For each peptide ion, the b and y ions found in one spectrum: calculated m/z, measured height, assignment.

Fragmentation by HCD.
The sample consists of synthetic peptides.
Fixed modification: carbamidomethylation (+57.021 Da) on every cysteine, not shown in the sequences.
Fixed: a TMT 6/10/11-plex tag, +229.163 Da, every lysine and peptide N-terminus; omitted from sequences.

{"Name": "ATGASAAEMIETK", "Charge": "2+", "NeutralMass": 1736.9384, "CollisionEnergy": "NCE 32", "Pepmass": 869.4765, "productMz": [301.207, 376.276, 402.255, 459.276, 477.323, 530.314, 606.366, 617.346, 688.383, 719.450, 759.420, 850.491, 888.462, 979.533, 1019.503, 1050.570, 1121.607, 1132.587, 1208.639, 1261.630, 1279.677, 1336.698, 1362.677, 1437.746], "intensity": [76, 77, 42, 29, 100, 56, 83, 46, 51, 41, 50, 53, 100, 40, 71, 42, 28, 48, 42, 50, 17, 31, 20, 44], "annotation": ["b1", "y1", "b2", "b3", "y2", "b4", "y3", "b5", "b6", "y4", "b7", "y5", "b8", "y6", "b9", "y7", "y8", "b10", "y9", "b11", "y10", "y11", "b12", "y12"]}

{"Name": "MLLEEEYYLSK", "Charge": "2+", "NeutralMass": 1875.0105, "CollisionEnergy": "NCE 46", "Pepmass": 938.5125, "productMz": [361.211, 376.276, 463.308, 474.295, 576.392, 587.379, 716.421, 739.455, 845.464, 902.518, 974.507, 1137.570], "intensity": [100, 16, 21, 65, 9, 28, 28, 4, 21, 2, 15, 2], "annotation": ["b1", "y1", "y2", "b2", "y3", "b3", "b4", "y4", "b5", "y5", "b6", "b7"]}

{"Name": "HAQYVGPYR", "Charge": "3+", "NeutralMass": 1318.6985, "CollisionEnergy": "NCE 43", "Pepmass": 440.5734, "productMz": [175.119, 184.118, 218.121, 219.637, 283.666, 338.182, 367.229, 435.235, 438.266, 492.257, 566.325, 591.325, 729.388, 754.388], "intensity": [57, 21, 6, 8, 29, 12, 100, 12, 63, 63, 42, 25, 3, 9], "annotation": ["y1", "b1^2", "y3^2", "b2^2", "b3^2", "y2", "b1", "y3", "b2", "y4", "b3", "y5", "b4", "y6"]}

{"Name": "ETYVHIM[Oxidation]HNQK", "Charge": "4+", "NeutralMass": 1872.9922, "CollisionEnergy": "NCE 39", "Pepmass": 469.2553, "productMz": [359.213, 376.276, 378.222, 430.229, 451.739, 460.260, 486.771, 504.334, 618.377, 623.324, 722.392, 755.436, 859.451, 972.535], "intensity": [29, 86, 22, 33, 5, 100, 5, 35, 27, 86, 67, 5, 8, 4], "annotation": ["b1", "y1", "y4^2", "b5^2", "y5^2", "b2", "b6^2", "y2", "y3", "b3", "b4", "y4", "b5", "b6"]}

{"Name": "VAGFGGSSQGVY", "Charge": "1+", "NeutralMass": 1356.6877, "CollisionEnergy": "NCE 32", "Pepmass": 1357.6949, "productMz": [182.081, 329.239, 400.276, 457.297, 604.366, 661.387, 718.409, 805.441, 892.473, 958.427, 1020.531, 1029.464, 1077.553, 1176.621], "intensity": [2, 61, 52, 54, 58, 41, 42, 56, 42, 3, 71, 7, 100, 64], "annotation": ["y1", "b1", "b2", "b3", "b4", "b5", "b6", "b7", "b8", "y10", "b9", "y11", "b10", "b11"]}